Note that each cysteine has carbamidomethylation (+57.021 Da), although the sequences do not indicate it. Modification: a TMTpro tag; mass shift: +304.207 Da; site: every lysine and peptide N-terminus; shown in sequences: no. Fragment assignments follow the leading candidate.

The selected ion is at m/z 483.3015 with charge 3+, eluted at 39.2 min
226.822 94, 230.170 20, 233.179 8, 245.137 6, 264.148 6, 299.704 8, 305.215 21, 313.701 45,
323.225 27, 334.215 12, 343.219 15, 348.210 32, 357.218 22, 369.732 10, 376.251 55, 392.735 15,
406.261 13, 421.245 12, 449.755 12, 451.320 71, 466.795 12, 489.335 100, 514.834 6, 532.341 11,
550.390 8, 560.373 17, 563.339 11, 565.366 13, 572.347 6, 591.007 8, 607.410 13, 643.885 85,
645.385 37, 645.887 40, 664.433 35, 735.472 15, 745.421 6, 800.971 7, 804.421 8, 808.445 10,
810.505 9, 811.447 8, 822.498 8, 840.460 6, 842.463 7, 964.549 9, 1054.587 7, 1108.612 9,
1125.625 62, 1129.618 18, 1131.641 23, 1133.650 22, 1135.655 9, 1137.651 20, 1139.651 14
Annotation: cleaved tag at 305.215 | b3++ at 313.701 | b4-H2O++ at 348.210 | b4++ at 357.218 | b1 at 376.251 | b5++ at 392.735 | b6++ at 421.245 | b7++ at 449.755 | y1 at 451.320 | b2 at 489.335 | y2 at 550.390 | y3 at 607.410 | y4 at 664.433 | y5 at 735.472 | y6 at 822.498
Call: AIHSAGGVK
Estimated confidence: 0.99
Modified residues: only the fixed ones; Monoisotopic mass: 1446.8804 Da; Error: +1.6 ppm; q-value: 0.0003; Protein: Regulator protein pilR (pilR, Q6MMW0); Order not fixed by the main ion series: none

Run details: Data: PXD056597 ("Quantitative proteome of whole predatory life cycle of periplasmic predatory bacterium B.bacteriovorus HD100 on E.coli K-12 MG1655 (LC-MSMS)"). The sample is from Bdellovibrio bacteriovorus HD100. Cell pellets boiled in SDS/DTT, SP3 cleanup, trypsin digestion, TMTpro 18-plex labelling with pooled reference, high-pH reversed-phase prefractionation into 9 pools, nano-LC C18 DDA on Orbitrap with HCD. The digesting enzyme was trypsin. Spectra were acquired on Orbitrap Fusion Lumos.